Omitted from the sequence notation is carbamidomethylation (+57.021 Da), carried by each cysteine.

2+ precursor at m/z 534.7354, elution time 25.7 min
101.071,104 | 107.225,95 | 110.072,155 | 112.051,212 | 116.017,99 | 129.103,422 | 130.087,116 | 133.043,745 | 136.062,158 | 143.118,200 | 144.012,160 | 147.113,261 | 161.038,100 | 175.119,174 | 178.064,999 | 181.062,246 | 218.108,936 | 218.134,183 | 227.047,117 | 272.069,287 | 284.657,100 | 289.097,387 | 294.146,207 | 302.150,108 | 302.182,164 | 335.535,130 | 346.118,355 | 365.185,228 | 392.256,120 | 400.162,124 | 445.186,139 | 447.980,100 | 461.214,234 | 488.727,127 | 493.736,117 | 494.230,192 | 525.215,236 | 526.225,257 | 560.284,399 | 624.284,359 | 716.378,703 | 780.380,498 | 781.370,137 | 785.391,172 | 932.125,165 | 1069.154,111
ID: CQGVVCAM[+15.9949]K [99%]
Modified residues: oxidation on M8 | Elemental formula: C41H73N13O14S3 | Calculated monoisotopic mass: 1067.4562 Da | Cleavages seen: 7 of 8 | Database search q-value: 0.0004 | Residues the ladder does not order: C1-Q2
Assignments: 147.11 [y_1 +K]; 294.15 [y_2 +M[+15.9949]]; 365.19 [y_3 +A]; 525.22 [y_4 +C]; 624.28 [y_5 +V]; 780.38 [y_7 +GV]; 289.10 [b_2 +CQ]; 346.12 [b_3 +G]; 445.19 [b_4 +V]; 129.10 [y_1-18]; 130.09 [y_1-17]; 560.28 [y_5-64]; 716.38 [y_7-64]; 272.07 [b_2-17]; 133.04 [a_1]; 526.23 [p-17^2+]; 101.07 [Imm-Q]

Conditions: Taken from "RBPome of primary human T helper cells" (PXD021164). Sample origin: Homo sapiens. The digest was prepared with trypsin. Spectra were acquired by HCD fragmentation; the instrument was Q Exactive HF.